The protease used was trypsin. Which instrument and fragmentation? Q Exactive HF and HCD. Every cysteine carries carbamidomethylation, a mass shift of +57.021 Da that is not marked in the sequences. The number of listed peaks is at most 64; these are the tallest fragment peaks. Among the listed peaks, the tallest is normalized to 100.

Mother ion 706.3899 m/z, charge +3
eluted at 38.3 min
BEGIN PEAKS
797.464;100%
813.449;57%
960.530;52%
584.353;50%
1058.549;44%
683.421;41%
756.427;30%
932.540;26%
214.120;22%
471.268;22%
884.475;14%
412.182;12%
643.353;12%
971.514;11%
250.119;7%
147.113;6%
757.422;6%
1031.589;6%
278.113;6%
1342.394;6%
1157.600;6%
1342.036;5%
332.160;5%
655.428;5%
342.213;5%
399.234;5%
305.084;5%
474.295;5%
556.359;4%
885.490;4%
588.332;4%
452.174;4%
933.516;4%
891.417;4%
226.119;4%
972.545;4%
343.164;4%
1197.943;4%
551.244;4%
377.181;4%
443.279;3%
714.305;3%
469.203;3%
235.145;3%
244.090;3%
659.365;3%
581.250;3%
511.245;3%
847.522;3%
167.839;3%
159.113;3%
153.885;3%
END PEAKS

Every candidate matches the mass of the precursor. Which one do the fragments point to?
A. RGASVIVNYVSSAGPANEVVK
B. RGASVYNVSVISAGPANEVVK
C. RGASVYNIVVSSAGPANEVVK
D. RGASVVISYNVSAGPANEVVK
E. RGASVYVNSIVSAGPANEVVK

Choice A (RGASVIVNYVSSAGPANEVVK). Counting the matched b and y ions gives 17 for A, 9 for B, 12 for C, 12 for D and 9 for E.

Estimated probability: 0.90
Peak assignments: 147.113 (y1), 214.120 (VN internal), 226.119 (AGP internal), 250.119 (NY-CO internal), 278.113 (NY internal), 342.213 (b7^2), 343.164 (NEV internal), 377.181 (VNY internal), 399.234 (b8^2), 412.182 (PANE internal), 471.268 (b5), 474.295 (y4), 556.359 (a6), 584.353 (b6), 588.332 (y5), 655.428 (a7), 659.365 (y6), 683.421 (b7), 756.427 (y7), 797.464 (b8), 813.449 (y8), 884.475 (y9), 960.530 (b9), 971.514 (y10), 1058.549 (y11), 1157.600 (y12)